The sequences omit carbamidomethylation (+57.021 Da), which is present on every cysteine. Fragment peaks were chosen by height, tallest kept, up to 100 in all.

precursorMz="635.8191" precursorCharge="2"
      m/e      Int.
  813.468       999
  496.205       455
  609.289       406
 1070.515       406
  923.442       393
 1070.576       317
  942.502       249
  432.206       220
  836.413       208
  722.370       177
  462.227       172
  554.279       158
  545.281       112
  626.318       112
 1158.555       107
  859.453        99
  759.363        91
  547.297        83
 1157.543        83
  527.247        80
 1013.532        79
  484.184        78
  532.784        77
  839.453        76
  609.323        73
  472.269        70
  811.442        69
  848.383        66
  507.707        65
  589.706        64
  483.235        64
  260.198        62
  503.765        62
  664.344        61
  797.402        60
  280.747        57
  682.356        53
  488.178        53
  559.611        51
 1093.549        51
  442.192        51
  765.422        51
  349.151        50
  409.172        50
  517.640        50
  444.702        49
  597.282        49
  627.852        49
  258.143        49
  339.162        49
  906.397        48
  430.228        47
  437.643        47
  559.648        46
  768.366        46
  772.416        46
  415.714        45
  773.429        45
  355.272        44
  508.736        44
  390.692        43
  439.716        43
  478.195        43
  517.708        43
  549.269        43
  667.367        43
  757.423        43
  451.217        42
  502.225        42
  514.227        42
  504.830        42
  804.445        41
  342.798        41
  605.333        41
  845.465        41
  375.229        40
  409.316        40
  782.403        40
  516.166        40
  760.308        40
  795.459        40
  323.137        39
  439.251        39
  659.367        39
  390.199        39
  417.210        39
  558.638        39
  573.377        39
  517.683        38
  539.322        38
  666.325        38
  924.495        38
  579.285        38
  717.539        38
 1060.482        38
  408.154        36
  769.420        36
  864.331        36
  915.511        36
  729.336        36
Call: ISFSNIISDM(+15.99)K
Confidence in the match: 50%
Runners-up: LSFSNIISDM(+15.99)K 50%
The sequence fits with Ile and with Leu.
Observed mass: 1269.624 Da
Marked peaks, taking the likeliest candidate:
409.17 → y3
496.21 → y4
609.29 → y5
722.37 → y6
836.41 → y7
923.44 → y8
462.23 → y8²⁺
1070.52 → y9
1157.54 → y10
549.27 → b5
432.21 → y4-CH4SO
478.20 → y4-H2O
772.42 → y7-CH4SO
859.45 → y8-CH4SO
430.23 → y8-CH4SO²⁺
527.25 → y9-NH3²⁺
1093.55 → y10-CH4SO
417.21 → b4-H2O
757.42 → b7-H2O
349.15 → FSN internal
1158.56 → y10 13C

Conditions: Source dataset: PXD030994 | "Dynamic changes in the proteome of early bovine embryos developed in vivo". The sample was taken from Bos taurus. The sample was digested using trypsin. Source instrument: timsTOF Pro.